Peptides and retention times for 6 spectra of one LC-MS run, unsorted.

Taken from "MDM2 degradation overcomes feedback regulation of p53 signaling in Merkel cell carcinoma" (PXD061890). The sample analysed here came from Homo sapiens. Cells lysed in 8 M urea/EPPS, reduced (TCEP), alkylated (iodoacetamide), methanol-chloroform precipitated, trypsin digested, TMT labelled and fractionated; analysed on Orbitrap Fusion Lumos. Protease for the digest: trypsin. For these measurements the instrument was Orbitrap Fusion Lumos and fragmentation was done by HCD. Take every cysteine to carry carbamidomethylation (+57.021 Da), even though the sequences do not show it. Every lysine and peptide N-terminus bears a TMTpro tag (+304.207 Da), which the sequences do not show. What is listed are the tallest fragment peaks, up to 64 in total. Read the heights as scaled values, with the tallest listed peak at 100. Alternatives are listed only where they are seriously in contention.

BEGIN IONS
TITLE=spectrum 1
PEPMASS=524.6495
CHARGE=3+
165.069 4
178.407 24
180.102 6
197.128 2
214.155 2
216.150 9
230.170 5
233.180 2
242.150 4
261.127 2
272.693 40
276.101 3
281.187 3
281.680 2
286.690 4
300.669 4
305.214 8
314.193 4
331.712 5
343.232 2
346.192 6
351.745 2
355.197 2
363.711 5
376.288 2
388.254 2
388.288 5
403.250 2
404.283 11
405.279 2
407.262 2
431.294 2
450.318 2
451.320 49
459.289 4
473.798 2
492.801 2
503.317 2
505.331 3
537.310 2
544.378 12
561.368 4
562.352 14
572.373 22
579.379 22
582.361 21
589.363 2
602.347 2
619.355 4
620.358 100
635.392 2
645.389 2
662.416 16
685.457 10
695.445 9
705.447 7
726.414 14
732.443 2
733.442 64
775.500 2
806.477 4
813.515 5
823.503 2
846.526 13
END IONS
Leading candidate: VTDIIM[+15.9949]QK
Posterior probability: 99%
Not ruled out: nothing close
Fragment assignments: 261.127 -> int IM[+15.9949]; 276.101 -> int M[+15.9949]Q; 281.680 -> y2-NH3++; 305.214 -> whole tag; 331.712 -> y3-CH4SO++; 355.197 -> y3-NH3++; 363.711 -> y3++; 376.288 -> a1; 404.283 -> b1; 451.320 -> y1; 503.317 -> precursor-CH4SO+++; 505.331 -> b2; 561.368 -> y2-H2O; 562.352 -> y2-NH3; 579.379 -> y2; 602.347 -> b3-H2O; 620.358 -> b3; 662.416 -> y3-CH4SO; 705.447 -> a4; 726.414 -> y3; 733.442 -> b4; 775.500 -> y4-CH4SO; 846.526 -> b5
RT (min): 44.4

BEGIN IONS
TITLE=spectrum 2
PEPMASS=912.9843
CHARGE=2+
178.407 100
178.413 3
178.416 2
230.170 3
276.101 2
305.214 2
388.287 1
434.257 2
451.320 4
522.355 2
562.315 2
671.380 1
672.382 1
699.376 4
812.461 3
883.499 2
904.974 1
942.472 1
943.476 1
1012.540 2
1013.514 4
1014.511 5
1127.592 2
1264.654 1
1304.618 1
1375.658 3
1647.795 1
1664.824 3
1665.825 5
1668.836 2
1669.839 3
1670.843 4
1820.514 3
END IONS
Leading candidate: EQHIAECMAK
Posterior probability: 99%
Not ruled out: nothing close
Fragment assignments: 305.214 -> whole tag; 434.257 -> b1; 451.320 -> y1; 522.355 -> y2; 562.315 -> b2; 671.380 -> a3; 699.376 -> b3; 812.461 -> b4; 883.499 -> b5; 942.472 -> y5; 1012.540 -> b6; 1013.514 -> y6
RT (min): 16.3

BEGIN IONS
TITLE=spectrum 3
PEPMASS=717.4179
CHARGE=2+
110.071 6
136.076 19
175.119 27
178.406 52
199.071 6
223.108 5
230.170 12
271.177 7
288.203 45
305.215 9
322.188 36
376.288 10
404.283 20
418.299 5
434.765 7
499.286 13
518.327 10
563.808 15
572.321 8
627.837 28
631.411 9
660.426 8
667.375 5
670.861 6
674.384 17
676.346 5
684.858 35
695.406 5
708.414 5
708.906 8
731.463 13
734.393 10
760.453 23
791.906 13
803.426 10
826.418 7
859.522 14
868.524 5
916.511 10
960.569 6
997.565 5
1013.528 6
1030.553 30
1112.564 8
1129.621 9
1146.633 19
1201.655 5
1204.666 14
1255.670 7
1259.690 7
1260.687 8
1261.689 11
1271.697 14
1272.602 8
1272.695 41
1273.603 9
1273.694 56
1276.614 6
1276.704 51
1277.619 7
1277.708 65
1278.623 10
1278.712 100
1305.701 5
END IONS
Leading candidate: VNLEVTGEIR
Posterior probability: 99%
Not ruled out: nothing close
Fragment assignments: 175.119 -> y1; 271.177 -> y2-NH3; 288.203 -> y2; 305.215 -> whole tag; 376.288 -> a1; 404.283 -> b1; 518.327 -> b2; 631.411 -> b3; 674.384 -> y6; 708.414 -> precursor-H2O++; 708.906 -> precursor-NH3++; 760.453 -> b4; 803.426 -> y7; 859.522 -> b5; 916.511 -> y8; 960.569 -> b6; 1013.528 -> y9-NH3; 1030.553 -> y9; 1146.633 -> b8
RT (min): 41.8

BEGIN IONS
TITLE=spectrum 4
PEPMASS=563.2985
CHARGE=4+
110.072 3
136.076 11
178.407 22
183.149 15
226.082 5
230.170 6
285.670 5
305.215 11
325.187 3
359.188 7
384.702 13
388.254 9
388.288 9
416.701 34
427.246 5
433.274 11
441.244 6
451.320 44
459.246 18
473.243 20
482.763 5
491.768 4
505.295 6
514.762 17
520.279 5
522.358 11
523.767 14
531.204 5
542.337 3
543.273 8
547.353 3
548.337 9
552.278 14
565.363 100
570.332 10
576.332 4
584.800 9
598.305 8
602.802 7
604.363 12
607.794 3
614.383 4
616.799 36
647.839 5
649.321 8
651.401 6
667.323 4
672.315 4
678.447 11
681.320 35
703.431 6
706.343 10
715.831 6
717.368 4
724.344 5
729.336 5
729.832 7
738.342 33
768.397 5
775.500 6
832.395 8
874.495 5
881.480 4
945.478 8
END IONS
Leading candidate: QHM[+15.9949]DITGEENPLNK
Posterior probability: 99%
Not ruled out: nothing close
Fragment assignments: 110.072 -> Imm-H; 285.670 -> b2++; 305.215 -> whole tag; 325.187 -> int NPL; 359.188 -> b3++; 388.254 -> y4++; 416.701 -> b4++; 433.274 -> b1; 451.320 -> y1; 473.243 -> b5++; 514.762 -> b6-H2O++; 523.767 -> b6++; 542.337 -> a2; 543.273 -> b7-H2O++; 547.353 -> y2-H2O; 548.337 -> y2-NH3; 552.278 -> b7++; 565.363 -> y2; 570.332 -> b2; 607.794 -> b8-H2O++; 616.799 -> b8++; 672.315 -> b9-H2O++; 678.447 -> y3; 681.320 -> b9++; 717.368 -> b3; 729.336 -> b10-H2O++; 729.832 -> b10-NH3++; 738.342 -> b10++; 768.397 -> b4-CH4SO; 775.500 -> y4; 832.395 -> b4; 881.480 -> b5-CH4SO; 945.478 -> b5
RT (min): 22.7

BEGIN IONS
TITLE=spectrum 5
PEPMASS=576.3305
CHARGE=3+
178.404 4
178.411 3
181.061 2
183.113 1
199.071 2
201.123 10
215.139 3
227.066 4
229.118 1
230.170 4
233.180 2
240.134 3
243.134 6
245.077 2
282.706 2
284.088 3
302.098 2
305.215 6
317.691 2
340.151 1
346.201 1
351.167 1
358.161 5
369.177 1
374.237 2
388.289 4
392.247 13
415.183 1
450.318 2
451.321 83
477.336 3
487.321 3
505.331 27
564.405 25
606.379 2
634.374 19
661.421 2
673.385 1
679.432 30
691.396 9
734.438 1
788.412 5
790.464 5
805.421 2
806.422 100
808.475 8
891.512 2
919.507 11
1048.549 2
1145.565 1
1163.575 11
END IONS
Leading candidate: SLEGDLEDLK
Posterior probability: 99%
Not ruled out: nothing close
Fragment assignments: 201.123 -> int DL-CO; 215.139 -> int LE-CO; 227.066 -> int ED-H2O; 229.118 -> int DL; 243.134 -> int LE; 245.077 -> int ED; 282.706 -> y2++; 284.088 -> int EGD-H2O; 302.098 -> int EGD; 305.215 -> whole tag; 340.151 -> int DLE-H2O; 358.161 -> int DLE; 392.247 -> b1; 415.183 -> int LEGD; 451.321 -> y1; 477.336 -> a2; 487.321 -> b2-H2O; 505.331 -> b2; 564.405 -> y2; 606.379 -> a3; 634.374 -> b3; 661.421 -> y3-H2O; 673.385 -> b4-H2O; 679.432 -> y3; 691.396 -> b4; 788.412 -> b5-H2O; 790.464 -> y4-H2O; 806.422 -> b5; 808.475 -> y4; 891.512 -> a6; 919.507 -> b6; 1048.549 -> b7; 1145.565 -> b8-H2O; 1163.575 -> b8
RT (min): 56.3

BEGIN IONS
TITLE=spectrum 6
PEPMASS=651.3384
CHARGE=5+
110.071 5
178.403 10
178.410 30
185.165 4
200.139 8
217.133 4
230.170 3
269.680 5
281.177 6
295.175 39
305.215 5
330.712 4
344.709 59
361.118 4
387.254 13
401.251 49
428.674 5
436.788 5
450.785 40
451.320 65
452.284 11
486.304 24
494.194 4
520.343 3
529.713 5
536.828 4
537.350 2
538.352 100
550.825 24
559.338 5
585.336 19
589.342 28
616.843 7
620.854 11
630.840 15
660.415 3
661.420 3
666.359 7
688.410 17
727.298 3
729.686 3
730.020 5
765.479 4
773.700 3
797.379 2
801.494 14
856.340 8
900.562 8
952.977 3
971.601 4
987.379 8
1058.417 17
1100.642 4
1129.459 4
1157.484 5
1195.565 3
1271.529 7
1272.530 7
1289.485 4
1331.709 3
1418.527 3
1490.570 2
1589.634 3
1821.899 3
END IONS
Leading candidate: FHVIVAECAPFCQGHEMAVNLSK
Posterior probability: 99%
Not ruled out: nothing close
Fragment assignments: 110.071 -> Imm-H; 269.680 -> y2++; 295.175 -> b2++; 305.215 -> whole tag; 344.709 -> b3++; 361.118 -> int AEC; 401.251 -> b4++; 450.785 -> b5++; 451.320 -> y1; 452.284 -> b1; 486.304 -> b6++; 520.343 -> y2-H2O; 538.352 -> y2; 550.825 -> b7++; 589.342 -> b2; 630.840 -> b8++; 660.415 -> a3; 666.359 -> b9++; 688.410 -> b3; 727.298 -> int PFCQGH; 729.686 -> b16+++; 730.020 -> b16+++ 13C; 765.479 -> y4; 801.494 -> b4; 900.562 -> b5; 952.977 -> y14-NH3++; 971.601 -> b6; 1100.642 -> b7; 1331.709 -> b9
RT (min): 68.5